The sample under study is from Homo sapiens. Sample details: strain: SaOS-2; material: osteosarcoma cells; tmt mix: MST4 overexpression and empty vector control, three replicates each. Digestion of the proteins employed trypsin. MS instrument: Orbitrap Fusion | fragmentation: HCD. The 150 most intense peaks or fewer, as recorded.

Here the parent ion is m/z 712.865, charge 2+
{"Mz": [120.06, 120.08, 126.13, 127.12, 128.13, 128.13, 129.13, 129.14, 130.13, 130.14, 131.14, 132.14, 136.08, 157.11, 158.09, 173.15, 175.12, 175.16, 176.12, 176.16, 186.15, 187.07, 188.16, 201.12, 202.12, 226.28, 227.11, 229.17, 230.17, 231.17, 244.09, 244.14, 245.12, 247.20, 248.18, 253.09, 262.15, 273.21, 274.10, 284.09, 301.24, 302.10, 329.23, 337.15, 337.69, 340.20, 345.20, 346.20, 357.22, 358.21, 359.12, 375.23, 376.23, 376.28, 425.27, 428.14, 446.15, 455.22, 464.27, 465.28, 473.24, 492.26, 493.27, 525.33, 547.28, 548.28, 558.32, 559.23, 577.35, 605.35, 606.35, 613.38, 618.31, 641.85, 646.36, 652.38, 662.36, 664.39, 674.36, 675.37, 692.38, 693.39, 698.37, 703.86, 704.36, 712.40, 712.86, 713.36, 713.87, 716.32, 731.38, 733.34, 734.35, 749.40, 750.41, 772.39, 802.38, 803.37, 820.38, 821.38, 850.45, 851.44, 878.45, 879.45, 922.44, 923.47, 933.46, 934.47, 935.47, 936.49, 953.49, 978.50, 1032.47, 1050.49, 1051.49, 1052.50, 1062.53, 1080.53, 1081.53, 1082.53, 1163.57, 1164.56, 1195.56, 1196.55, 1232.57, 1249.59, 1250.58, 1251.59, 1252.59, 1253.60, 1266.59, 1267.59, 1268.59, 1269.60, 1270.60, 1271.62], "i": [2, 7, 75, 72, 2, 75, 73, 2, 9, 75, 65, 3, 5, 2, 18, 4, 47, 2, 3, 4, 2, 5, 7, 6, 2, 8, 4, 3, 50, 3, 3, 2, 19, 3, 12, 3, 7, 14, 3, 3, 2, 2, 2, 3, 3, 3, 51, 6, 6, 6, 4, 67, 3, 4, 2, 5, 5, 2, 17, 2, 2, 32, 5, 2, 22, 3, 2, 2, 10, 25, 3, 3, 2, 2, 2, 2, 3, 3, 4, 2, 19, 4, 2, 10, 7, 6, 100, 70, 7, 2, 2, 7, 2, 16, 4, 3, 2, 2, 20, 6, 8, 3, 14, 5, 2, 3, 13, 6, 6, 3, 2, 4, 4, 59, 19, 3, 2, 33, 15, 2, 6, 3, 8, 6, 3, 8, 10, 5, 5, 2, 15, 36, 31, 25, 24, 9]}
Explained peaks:
175.12 → y1+ +R
262.15 → y2+ +S
375.23 → y3+ +L
547.28 → y5+ +GD
733.34 → y7+ +GE
820.38 → y8+ +S
933.46 → y9+ +L
1080.53 → y10+ +F
345.20 → b1+ +[TMT6plex]-D
492.26 → b2+ +F
605.35 → b3+ +L
692.38 → b4+ +S
749.40 → b5+ +G
878.45 → b6+ +E
935.47 → b7+ +G
1050.49 → b8+ +D
1163.57 → b9+ +L
157.11 → y1-H2O+
158.09 → y1-NH3+
244.14 → y2-H2O+
245.12 → y2-NH3+
357.22 → y3-H2O+
358.21 → y3-NH3+
473.24 → y4-NH3+
716.32 → y7-NH3+
674.36 → b4-H2O+
1032.47 → b8-H2O+
464.27 → a2+
577.35 → a3+
664.39 → a4+
850.45 → a6+
703.86 → parent-H2O++
712.86 → parent++
187.07 → int. GE
201.12 → int. LS
244.09 → int. GEG
274.10 → int. SGE
284.09 → int. EGD-H2O
302.10 → int. EGD
359.12 → int. GEGD
120.08 → imm F
230.17 → tag ion
126.13 → reporter ion
127.12 → reporter ion
128.13 → reporter ion
128.13 → reporter ion
129.13 → reporter ion
129.14 → reporter ion
130.13 → reporter ion
130.14 → reporter ion
131.14 → reporter ion
132.14 → reporter ion iso1
176.12 → y1+ iso1
231.17 → tag ion iso1
346.20 → b1+ iso1
465.28 → a2+ iso1
493.27 → b2+ iso1
548.28 → y5+ iso1
606.35 → b3+ iso1
675.37 → b4-H2O+ iso1
693.39 → b4+ iso1
704.36 → parent-H2O++ iso1
713.36 → parent++ iso1
713.87 → parent++ iso2
734.35 → y7+ iso1
750.41 → b5+ iso1
821.38 → y8+ iso1
879.45 → b6+ iso1
934.47 → y9+ iso1
1051.49 → b8+ iso1
1052.50 → b8+ iso2
1081.53 → y10+ iso1
Proposed sequence: [TMT6plex]-DFLSGEGDLSR (prob. 99%)
PTMs: a TMT 6/10/11-plex tag on the N-terminus | Share of listed intensity explained: 79% | Protein's organism: Homo sapiens | Precursor neutral mass: 1423.715 Da | Order not shown by the fragments: none